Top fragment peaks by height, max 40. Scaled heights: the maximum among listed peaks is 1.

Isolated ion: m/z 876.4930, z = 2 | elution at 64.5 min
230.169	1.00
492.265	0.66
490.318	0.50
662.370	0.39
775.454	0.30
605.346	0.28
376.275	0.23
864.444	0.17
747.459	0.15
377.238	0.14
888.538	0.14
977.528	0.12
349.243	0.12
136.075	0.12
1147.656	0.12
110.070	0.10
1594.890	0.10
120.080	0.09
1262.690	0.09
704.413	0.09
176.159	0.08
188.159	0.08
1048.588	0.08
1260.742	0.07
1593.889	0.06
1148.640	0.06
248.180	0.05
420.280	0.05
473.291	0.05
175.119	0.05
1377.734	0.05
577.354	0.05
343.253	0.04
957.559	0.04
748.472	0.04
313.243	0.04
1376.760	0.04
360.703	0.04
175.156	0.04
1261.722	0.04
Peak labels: 376.275 [y1] | 490.318 [y2] | 704.413 [y4] | 864.444 [y5] | 977.528 [y6] | 377.238 [b1] | 492.265 [b2] | 605.346 [b3] | 662.370 [b4] | 775.454 [b5] | 888.538 [b6] | 473.291 [y2-17] | 349.243 [a1] | 577.354 [a3] | 747.459 [a5] | 120.080 [imm(F)] | 230.169 [tag ion]
Possible sequences:
1. [TMT6plex]-FDLGIIC[Carbamidomethyl]VDNK[TMT6plex] (99%)
Modified residues: a TMT 6/10/11-plex tag on the N-terminus, carbamidomethylation on C7 and a TMT 6/10/11-plex tag on K11; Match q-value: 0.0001; Source protein: Endoribonuclease YbeY (YBEY, P58557); Protein positions: 35-45; Protein's organism: Homo sapiens

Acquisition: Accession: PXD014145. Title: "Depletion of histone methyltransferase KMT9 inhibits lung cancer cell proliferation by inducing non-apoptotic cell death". The sample was obtained from Homo sapiens. Sample conditions: strain: A549; material: cells; time: 3 days after transfection; medium: DMEM with 10% fetal calf serum; mixed conditions: siControl and siKMT9alpha knock-down, 4 replicates each. Digestion: trypsin. Fragmentation: HCD; instrument: Q Exactive.